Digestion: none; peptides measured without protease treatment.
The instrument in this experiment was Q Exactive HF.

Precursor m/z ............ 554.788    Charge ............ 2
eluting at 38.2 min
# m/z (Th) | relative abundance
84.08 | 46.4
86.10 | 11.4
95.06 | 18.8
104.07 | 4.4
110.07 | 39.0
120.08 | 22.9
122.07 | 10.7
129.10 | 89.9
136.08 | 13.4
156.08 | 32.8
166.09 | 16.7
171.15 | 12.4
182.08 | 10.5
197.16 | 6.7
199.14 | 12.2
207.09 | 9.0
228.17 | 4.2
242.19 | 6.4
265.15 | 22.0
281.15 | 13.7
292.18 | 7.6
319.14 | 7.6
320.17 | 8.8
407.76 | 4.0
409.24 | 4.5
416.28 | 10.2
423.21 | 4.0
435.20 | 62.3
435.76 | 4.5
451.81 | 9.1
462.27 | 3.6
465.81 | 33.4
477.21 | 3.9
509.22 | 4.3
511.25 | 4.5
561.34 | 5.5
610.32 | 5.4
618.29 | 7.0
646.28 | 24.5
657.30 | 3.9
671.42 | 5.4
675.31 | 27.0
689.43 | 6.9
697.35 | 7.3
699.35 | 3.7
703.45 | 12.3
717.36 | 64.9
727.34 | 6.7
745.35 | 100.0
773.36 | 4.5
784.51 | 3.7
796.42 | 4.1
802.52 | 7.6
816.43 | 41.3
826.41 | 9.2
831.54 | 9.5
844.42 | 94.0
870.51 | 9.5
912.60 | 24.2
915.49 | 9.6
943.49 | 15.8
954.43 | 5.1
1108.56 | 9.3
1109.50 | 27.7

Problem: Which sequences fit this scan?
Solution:
1. FSHHHVVVF, 99%

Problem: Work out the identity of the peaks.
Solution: 745.35 b6, 844.42 b7, 717.36 a6, 816.43 a7, 110.07 imm(H), 646.28 b5, 120.08 imm(F), 265.15 y2, 166.09 y1, 943.49 b8, 915.49 a8, 1108.56 parent, 826.41 b7-H2O, 618.29 a5, 727.34 b6-H2O, 511.25 int. HHHV, 509.22 b4

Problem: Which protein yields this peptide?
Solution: Sugar phosphate exchanger 3 (SLC37A3, Q8NCC5, Homo sapiens), residues 16 to 24.

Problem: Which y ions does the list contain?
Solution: y1 and y2.

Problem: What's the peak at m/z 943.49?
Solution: The peak at m/z 943.49 is the ion b8, which here means the first 8 residues (FSHHHVVV), charge 1+.